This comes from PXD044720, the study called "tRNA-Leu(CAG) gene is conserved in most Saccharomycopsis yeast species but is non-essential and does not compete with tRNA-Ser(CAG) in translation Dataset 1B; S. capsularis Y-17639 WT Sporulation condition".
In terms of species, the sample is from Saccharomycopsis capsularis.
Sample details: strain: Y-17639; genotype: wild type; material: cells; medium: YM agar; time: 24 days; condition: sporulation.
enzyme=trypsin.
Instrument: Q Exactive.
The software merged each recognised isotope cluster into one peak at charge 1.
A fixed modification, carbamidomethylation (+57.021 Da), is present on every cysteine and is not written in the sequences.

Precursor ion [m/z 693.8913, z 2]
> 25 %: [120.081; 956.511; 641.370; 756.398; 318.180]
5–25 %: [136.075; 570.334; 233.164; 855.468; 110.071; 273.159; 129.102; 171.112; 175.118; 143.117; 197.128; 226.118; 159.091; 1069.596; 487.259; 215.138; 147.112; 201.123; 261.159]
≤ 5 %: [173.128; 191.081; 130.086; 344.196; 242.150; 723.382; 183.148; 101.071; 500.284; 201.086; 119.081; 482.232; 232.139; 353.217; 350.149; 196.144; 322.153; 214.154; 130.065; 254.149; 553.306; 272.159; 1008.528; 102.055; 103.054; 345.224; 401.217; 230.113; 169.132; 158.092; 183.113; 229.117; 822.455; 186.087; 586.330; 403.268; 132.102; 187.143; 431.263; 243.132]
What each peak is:
175.118 y1+ +R
232.139 y2+ +G
345.224 y3+ +L
570.334 y5+ +PQ
641.370 y6+ +A
756.398 y7+ +D
855.468 y8+ +V
956.511 y9+ +T
1069.596 y10+ +I
171.112 b2+ +GL
318.180 b3+ +F
431.263 b4+ +I
158.092 y1-NH3+
553.306 y5-NH3+
143.117 a2+
403.268 a4+
173.128 internal TV-CO
183.113 internal TV-H2O
187.143 internal IT-CO
197.128 internal IT-H2O
201.123 internal TV
214.154 internal QL-CO
215.138 internal IT
226.118 internal PQ
233.164 internal LF-CO
242.150 internal QL
261.159 internal LF
101.071 imm(Q)
120.081 imm(F)
Rank 1: GLFITVDAPQLGR
ID confidence: 99%
Modified residues: none; Calculated monoisotopic mass: 1385.7667 Da; Precursor error: +1.0 ppm; Matched intensity: 72%; Measured neutral mass: 1385.768 Da; Residues the ladder does not order: G1-L2, P9-Q10